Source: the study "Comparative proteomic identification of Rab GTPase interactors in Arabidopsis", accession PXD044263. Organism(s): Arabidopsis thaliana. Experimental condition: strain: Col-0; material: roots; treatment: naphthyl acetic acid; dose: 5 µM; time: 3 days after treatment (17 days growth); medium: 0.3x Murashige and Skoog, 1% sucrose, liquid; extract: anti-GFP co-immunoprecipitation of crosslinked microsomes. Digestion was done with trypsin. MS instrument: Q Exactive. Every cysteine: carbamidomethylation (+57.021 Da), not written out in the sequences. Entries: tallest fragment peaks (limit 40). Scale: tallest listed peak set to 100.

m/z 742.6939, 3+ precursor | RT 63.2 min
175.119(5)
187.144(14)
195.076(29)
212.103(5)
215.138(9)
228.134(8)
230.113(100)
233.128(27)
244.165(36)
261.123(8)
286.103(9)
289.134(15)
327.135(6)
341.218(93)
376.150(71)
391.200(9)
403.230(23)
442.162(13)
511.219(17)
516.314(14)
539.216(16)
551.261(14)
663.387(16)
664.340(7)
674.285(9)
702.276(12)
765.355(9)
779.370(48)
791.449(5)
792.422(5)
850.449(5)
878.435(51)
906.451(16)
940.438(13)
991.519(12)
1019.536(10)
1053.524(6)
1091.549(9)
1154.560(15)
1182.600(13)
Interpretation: TQLPYDYYYLNYCKPPK
Chance of being right: 90%
Formula: C106H148N22O29S
Monoisotopic mass: 2225.0503 Da
Precursor mass error: +4.3 ppm
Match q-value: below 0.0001
Residues whose order the peaks leave open: T1-Q2, L3-Y8, N11-K14, P16-K17
Peak identities:
| m/z | ion |
|---|---|
| 230.113 | b2 |
| 341.218 | y3 |
| 376.150 | internal PYD |
| 244.165 | y2 |
| 539.216 | internal PYDY |
| 906.451 | y7 |
| 442.162 | internal YDY |
| 1182.600 | y9 |
| 702.276 | internal PYDYY |
| 1019.536 | y8 |
| 391.200 | internal YLN |
| 212.103 | b2-H2O |